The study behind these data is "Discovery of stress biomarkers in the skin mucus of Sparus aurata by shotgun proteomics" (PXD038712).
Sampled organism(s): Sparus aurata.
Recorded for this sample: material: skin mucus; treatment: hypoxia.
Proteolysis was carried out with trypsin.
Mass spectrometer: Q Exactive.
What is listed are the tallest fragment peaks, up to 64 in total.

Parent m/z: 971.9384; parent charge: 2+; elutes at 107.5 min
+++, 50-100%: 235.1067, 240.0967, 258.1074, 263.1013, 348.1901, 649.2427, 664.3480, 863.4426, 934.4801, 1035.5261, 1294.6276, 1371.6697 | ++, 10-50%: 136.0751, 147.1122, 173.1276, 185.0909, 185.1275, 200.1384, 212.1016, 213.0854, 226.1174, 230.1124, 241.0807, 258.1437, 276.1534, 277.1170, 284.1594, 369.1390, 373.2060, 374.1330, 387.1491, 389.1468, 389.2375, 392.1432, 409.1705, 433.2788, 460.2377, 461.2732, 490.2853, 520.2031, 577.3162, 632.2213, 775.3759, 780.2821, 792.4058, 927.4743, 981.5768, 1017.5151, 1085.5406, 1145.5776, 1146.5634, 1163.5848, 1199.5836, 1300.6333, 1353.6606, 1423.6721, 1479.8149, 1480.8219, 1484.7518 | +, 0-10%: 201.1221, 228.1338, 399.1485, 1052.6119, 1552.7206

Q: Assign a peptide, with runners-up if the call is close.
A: DFEQEMQTAAQSSTLEK, high

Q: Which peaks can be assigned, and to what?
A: y10 1035.5261, a2 235.1067, internal EQ 258.1074, y8 863.4426, y9 934.4801, y12 1294.6276, b2 263.1013, b5 649.2427, y6 664.3480, internal EQ-H2O 240.0967, y11 1163.5848, b3 392.1432, y7 792.4058, y11-NH3 1146.5634, y1 147.1122, y2-H2O 258.1437, y13 1423.6721, y4 490.2853, y5 577.3162, b4 520.2031, internal EQE-H2O 369.1390, internal EQE 387.1491, y2 276.1534, b6 780.2821, y3 389.2375, y7-NH3 775.3759, internal QT-H2O 212.1016, internal FE 277.1170, y11-H2O 1145.5776, internal QEM 389.1468, y10-H2O 1017.5151, b5-NH3 632.2213, internal QT 230.1124, b3-H2O 374.1330

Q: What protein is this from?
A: Actin, non-muscle 6.2 (LOC115581364, A0A671UDE5), residues 222 to 238 (not unique: other genes encoding it, 1).